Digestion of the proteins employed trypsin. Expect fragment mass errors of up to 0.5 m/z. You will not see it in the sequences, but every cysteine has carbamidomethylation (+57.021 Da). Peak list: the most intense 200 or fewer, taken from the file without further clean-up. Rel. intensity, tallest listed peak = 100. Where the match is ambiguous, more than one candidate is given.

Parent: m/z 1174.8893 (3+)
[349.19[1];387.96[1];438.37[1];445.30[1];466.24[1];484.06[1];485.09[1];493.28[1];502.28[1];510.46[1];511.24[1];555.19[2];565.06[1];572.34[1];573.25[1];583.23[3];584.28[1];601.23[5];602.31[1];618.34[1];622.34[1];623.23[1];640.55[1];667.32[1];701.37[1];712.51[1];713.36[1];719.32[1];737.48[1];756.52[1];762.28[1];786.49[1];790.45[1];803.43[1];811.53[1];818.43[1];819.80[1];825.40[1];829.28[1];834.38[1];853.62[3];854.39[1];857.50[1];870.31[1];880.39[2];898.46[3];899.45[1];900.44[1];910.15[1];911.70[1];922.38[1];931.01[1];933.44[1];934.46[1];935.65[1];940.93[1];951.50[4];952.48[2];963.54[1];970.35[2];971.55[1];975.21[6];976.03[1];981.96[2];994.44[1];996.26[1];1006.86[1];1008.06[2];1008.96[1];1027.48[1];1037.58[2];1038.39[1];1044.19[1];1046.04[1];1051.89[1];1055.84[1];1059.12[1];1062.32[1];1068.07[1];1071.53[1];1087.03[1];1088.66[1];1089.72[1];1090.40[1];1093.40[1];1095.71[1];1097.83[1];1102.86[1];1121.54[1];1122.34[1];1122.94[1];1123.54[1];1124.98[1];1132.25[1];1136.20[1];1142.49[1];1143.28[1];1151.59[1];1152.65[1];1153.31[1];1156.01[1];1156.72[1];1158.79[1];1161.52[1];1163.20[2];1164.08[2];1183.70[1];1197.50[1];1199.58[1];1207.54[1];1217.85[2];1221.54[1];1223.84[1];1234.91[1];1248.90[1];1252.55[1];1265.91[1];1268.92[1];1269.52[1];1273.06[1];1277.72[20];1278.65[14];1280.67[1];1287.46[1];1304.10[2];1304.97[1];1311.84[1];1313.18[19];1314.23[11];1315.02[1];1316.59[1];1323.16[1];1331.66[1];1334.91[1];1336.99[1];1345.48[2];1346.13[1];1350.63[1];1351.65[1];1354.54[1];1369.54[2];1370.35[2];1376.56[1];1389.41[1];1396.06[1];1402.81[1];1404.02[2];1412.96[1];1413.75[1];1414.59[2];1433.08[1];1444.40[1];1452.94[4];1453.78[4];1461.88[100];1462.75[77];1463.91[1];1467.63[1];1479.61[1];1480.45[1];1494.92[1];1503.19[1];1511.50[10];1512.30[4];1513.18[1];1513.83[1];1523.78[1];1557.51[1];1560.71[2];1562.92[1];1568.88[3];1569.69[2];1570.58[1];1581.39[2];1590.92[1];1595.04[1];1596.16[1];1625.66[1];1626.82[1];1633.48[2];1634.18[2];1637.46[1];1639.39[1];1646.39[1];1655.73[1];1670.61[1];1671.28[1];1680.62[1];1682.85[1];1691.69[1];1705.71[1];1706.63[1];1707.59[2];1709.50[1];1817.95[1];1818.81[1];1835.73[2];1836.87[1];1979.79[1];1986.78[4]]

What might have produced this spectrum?
GTVEDVPSLAPLPGVQKEPEEEEEEDELNESK - firm, 99%

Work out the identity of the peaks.
583.23 → b6-H2O
584.28 → b6-H2O iso1
601.23 → b6
602.31 → b6 iso1
853.62 → y14²⁺
880.39 → b9-H2O
898.46 → b9
899.45 → b9 iso1
951.50 → b10-H2O
952.48 → b10-H2O iso1
1008.06 → y27³⁺
1277.72 → y22²⁺
1304.10 → y23-H2O²⁺
1313.18 → y23²⁺
1345.48 → b25²⁺
1461.88 → y26²⁺
1511.50 → y27²⁺
1568.88 → y28²⁺

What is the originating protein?
Malectin domain-containing protein (A0A8W8KCS5), residues 207 to 238; it is shared, with other genes numbering 1.